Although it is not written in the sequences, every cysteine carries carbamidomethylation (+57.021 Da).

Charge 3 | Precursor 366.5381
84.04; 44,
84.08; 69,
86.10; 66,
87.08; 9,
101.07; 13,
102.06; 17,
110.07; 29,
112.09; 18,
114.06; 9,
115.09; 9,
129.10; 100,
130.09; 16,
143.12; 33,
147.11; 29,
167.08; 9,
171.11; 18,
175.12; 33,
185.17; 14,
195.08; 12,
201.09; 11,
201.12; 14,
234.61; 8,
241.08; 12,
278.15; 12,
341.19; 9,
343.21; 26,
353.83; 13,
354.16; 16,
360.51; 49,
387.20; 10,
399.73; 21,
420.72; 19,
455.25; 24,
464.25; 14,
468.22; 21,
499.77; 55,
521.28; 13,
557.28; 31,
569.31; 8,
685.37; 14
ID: VAELKGHTSR (prob. 0.90)
PTMs: none | Calculated monoisotopic mass: 1096.5989 Da | Share of listed intensity explained: 51% | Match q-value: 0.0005 | From protein: Cell division cycle protein 20 homolog (CDC20, Q12834) | Protein positions: 436-445 | Taxon: Homo sapiens | Neutral mass: 1096.592 Da
Annotated peaks:
  175.12 y1
  557.28 y5
  685.37 y6
  399.73 y7 2+
  464.25 y8 2+
  499.77 y9 2+
  171.11 b2
  455.25 y8-H2O 2+
  143.12 a2
  84.04 immonium E-H2O
  84.08 immonium K-NH3
  86.10 immonium L/I
  102.06 immonium E
  110.07 immonium H
  112.09 immonium R-NH3

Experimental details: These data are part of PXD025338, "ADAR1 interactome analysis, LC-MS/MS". Sample organism: Homo sapiens. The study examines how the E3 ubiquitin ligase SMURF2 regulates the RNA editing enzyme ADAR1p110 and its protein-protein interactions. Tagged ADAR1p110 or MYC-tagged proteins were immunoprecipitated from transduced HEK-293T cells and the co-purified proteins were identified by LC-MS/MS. The sample: strain: HEK-293T; material: cells. Enzyme: trypsin. Spectra were recorded on Q Exactive using HCD fragmentation.